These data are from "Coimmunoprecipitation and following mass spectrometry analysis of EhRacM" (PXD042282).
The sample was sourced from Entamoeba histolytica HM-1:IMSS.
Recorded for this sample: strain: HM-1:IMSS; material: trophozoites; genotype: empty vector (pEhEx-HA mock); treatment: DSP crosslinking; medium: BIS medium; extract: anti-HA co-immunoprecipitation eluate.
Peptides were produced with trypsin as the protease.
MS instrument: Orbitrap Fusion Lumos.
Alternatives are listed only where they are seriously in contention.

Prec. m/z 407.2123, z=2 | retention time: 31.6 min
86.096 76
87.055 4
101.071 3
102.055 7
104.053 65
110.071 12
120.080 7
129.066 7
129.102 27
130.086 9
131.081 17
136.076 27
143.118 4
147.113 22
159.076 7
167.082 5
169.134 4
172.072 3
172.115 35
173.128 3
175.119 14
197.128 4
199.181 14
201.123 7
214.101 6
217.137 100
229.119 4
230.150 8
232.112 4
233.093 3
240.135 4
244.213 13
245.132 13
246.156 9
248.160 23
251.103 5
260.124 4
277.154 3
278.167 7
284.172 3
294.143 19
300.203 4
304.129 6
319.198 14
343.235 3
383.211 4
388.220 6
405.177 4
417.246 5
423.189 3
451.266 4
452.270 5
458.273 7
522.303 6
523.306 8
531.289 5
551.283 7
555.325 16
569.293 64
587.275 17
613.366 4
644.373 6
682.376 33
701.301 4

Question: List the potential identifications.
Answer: MLYSATK
Reliability: almost certain

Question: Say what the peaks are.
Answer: 147.113 is y1, 248.160 is y2, 319.198 is y3, 569.293 is y5, 682.376 is y6, 245.132 is b2, 129.102 is y1-H2O, 130.086 is y1-NH3, 230.150 is y2-H2O, 388.220 is y4-H2O, 551.283 is y5-H2O, 217.137 is a2, 131.081 is int. SA-CO, 159.076 is int. SA, 233.093 is int. YS-H2O, 251.103 is int. YS, 260.124 is int. SAT, 277.154 is int. LY, 423.189 is int. YSAT, 86.096 is immonium L/I, 104.053 is immonium M, 136.076 is immonium Y

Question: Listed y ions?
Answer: y1, y2, y3, y5 and y6.

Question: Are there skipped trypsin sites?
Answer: None.

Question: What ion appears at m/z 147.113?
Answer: m/z 147.113 is due to y1, that is, the last residue (K), charge 1+.

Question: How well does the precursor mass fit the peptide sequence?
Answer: The computed m/z is 407.2124; the error is therefore -0.2 ppm.